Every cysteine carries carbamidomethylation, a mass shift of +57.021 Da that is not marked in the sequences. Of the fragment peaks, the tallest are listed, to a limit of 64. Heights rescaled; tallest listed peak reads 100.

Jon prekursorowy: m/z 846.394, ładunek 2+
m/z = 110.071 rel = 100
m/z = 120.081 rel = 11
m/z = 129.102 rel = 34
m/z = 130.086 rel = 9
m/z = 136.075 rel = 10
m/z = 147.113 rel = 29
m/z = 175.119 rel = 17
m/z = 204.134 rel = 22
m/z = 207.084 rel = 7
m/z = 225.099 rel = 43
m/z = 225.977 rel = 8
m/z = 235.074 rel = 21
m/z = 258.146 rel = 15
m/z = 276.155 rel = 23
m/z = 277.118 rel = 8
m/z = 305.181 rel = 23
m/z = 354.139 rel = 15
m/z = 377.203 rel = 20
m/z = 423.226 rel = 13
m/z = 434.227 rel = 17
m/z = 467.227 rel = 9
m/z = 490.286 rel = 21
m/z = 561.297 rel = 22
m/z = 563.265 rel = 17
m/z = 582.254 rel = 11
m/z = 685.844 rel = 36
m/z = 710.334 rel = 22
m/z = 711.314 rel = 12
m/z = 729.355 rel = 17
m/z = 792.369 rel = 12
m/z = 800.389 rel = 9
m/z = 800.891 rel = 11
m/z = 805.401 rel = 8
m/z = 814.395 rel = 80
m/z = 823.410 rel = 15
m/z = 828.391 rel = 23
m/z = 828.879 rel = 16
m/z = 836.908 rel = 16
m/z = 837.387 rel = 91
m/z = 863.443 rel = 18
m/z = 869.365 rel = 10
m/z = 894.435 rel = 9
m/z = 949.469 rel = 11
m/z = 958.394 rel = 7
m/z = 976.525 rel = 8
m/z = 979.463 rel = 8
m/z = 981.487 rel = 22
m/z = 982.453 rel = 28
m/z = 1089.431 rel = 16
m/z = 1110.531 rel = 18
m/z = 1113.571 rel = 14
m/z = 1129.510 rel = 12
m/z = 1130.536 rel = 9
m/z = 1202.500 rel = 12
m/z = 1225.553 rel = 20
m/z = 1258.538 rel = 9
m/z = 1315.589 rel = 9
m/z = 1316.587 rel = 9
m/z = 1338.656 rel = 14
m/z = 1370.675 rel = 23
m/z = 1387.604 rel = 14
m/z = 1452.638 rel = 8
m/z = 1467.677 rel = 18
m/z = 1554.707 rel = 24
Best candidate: HSELDESALFEETGK, very high
Molecular formula: C72H110N18O29; Calculated mass: 1690.7686 Da; Backbone bonds with an ion: 13 of 14; Measured neutral mass: 1690.773 Da; Residues whose order the peaks leave open: S7-A8
Ions assigned: y1 +K at 147.113, y2 +G at 204.134, y3 +T at 305.181, y4 +E at 434.227, y5 +E at 563.265, y6 +F at 710.334, y7 +L at 823.410, y9 +SA at 981.487, y10 +E at 1110.531, y11 +D at 1225.553, y12 +L at 1338.656, y13 +E at 1467.677, y14 +S at 1554.707, b2 +HS at 225.099, b3 +E at 354.139, b4 +L at 467.227, b5 +D at 582.254, b8 +ESA at 869.365, b9 +L at 982.453, b10 +F at 1129.510, b11 +E at 1258.538, b12 +E at 1387.604, y1-H2O at 129.102, y1-NH3 at 130.086, y7-H2O at 805.401, b2-H2O at 207.084, prec-H2O^2+ at 837.387, internal FE at 277.118, immonium H at 110.071, immonium F at 120.081

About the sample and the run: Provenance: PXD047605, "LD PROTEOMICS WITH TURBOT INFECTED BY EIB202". The sample was obtained from Scophthalmus maximus. Digestion protease: trypsin. Measured on Q Exactive HF (HCD).